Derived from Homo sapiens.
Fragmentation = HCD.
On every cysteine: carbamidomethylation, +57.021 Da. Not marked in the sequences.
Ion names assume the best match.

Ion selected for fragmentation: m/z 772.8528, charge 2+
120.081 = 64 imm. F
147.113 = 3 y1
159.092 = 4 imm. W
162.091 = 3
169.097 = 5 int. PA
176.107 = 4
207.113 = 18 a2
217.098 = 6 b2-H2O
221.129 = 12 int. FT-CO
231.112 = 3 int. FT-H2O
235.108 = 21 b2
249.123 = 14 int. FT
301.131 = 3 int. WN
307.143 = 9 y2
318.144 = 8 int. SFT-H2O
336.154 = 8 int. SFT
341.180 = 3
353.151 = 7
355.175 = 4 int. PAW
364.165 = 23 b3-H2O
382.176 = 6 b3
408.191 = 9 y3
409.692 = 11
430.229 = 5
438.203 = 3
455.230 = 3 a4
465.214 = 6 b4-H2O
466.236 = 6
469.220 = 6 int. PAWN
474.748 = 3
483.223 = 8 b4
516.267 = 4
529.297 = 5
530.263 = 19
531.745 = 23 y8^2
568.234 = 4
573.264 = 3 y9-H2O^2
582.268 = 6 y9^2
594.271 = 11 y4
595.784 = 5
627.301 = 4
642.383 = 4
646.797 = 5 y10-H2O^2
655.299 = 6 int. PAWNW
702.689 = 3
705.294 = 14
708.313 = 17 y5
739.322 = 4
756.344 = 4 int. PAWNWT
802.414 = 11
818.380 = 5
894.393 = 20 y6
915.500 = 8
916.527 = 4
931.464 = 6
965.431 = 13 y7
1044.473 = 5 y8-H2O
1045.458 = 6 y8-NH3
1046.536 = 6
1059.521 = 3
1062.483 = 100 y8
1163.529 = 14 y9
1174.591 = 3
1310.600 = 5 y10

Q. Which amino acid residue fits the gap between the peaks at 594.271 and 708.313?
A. Subtraction gives 114.042, which matches the residue mass of asparagine (N) (114.043).

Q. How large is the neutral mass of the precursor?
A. First m/z − 1.00728, then × 2: 1543.691 Da.

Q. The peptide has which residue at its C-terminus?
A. K = lysine.

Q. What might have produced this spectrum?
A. FSFTPAWNWTCK
Conf.: high, 99%
Not ruled out: n/a